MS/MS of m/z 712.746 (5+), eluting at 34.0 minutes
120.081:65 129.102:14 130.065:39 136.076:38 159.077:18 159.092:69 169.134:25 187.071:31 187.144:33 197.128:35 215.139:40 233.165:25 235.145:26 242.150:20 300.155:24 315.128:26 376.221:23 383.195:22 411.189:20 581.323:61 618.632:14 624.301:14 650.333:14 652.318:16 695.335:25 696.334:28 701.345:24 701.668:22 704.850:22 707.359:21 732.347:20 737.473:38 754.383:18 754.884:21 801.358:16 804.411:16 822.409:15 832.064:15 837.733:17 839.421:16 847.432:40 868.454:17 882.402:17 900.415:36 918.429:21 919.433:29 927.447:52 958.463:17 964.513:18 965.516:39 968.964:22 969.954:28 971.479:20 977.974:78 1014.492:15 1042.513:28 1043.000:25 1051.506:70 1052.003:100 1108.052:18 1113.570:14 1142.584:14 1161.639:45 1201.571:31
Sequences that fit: {"LTVDTDSWLQGEIFTC[Carbamidomethyl]SVVHEALHNH[Carbamidomethyl]HTQK": "very low, 15%", "LTVDTDSWLQGEIFTC[Carbamidomethyl]SVVHEALHNHH[Carbamidomethyl]TQK": "very low, 15%", "LTVDTDSWLQGEIFTC[Carbamidomethyl]SVVHEALH[Carbamidomethyl]NHHTQK": "very low, 5%"}
Peak annotations, taking the likeliest candidate:
1052.003 y(17)++ 13C
977.974 y(16)++
1051.506 y(17)++
159.092 immonium W
120.081 immonium F
927.447 y(15)++
215.139 b(2)
847.432 y(14)++
900.415 b(8)-H2O
197.128 b(2)-H2O
187.144 a(2)
187.071 int. GE
696.334 y(11)-NH3++
1042.513 y(17)-H2O++
1043.000 y(17)-NH3++
300.155 int. GEI
701.345 y(17)+++
376.221 y(3)
968.964 y(16)-H2O++
704.850 y(11)++
754.884 y(12)++ 13C
707.359 y(5)
918.429 b(8)
242.150 int. LQ
732.347 b(7)
754.383 y(12)++
1108.052 y(18)++
159.077 int. GE-CO
958.463 y(7)
652.318 y(16)+++
618.632 y(15)+++
1142.584 y(9)
129.102 y(1)-H2O

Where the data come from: enzyme=trypsin. These are HCD spectra acquired on Orbitrap Fusion Lumos.